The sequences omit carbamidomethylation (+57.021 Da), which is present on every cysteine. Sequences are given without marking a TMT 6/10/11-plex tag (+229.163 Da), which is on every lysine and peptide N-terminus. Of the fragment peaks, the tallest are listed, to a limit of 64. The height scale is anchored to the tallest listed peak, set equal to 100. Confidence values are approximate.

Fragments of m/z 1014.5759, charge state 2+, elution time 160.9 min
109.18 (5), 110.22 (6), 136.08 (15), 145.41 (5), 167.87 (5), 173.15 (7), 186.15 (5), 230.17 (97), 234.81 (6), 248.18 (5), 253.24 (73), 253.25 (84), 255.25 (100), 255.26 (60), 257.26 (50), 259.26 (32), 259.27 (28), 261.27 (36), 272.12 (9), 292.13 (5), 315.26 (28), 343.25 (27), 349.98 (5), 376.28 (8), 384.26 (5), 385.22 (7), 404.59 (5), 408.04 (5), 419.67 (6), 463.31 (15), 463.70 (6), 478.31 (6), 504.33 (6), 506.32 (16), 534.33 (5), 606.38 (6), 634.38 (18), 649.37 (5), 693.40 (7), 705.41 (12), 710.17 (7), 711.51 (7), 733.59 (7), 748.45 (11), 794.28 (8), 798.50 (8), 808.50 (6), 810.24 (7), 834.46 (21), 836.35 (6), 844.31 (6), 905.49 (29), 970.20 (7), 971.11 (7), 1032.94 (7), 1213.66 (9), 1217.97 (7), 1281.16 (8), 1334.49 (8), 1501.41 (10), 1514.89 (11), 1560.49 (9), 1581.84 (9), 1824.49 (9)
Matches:
- LYQAEAFVAITESK	confident
Modified residues: only the fixed ones
Precursor error: +1.4 ppm
Intensity explained: 28%
Protein: Vitellogenin domain-containing protein (MGAL_10B068583, A0A8B6DJL7)
Residues: 935-948
Organism: Mytilus galloprovincialis
Neutral mass: 2027.137 Da
Order not fixed by the main ion series: F7-I10, T11-E12
Fragment annotation:
ion	m/z
y1 +K	376.28
y2 +S	463.31
y4 +TE	693.40
b1 +L	343.25
b2 +Y	506.32
b3 +Q	634.38
b4 +A	705.41
b5 +E	834.46
b6 +A	905.49
a1	315.26
a3	606.38
immonium Y	136.08
intact tag	230.17

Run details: Taxonomy: Mytilus galloprovincialis. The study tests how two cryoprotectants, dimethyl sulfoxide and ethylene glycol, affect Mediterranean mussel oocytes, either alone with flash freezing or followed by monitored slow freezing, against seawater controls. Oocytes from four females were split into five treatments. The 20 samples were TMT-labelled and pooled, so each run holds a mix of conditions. Conditions of this sample: material: oocytes; multiplexed conditions: seawater control, DMSO 1.5 M, ethylene glycol 1.5 M, each cryoprotectant with flash freezing or monitored slow freezing; fraction: 6. Enzyme: trypsin. The instrument was LTQ Orbitrap Elite.